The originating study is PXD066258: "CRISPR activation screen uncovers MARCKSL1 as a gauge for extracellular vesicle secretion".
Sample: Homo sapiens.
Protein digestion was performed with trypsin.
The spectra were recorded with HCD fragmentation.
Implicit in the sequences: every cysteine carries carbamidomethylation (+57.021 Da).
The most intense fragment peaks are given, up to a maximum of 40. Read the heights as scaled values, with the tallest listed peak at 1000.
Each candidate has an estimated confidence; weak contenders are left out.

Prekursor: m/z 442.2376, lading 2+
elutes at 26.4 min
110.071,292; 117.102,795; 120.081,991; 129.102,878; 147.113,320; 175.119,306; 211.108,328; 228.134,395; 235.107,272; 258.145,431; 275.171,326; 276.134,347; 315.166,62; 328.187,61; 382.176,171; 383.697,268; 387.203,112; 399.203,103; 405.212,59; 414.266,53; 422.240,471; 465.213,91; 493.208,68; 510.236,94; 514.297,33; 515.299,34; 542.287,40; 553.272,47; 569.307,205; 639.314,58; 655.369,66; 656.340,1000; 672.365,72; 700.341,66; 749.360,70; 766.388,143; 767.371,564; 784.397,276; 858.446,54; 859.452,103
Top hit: VQSFFQK [0.99]
Modified residues: none; Elemental formula: C42H62N10O11; Calculated mass: 882.4600 Da; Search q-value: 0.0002; Precursor neutral mass: 882.461 Da
Labelled peaks:
120.08 → imm. F
129.10 → y1-H2O
147.11 → y1
211.11 → b2-NH3
228.13 → b2
235.11 → int(SF)
258.15 → y2-NH3
275.17 → y2
276.13 → int(FQ)
315.17 → b3
382.18 → int(SFF)
383.70 → y6-H2O++
405.21 → y3-NH3
422.24 → y3
510.24 → int(QSFF)
569.31 → y4
639.31 → y5-NH3
656.34 → y5
766.39 → y6-H2O
767.37 → y6-NH3
784.40 → y6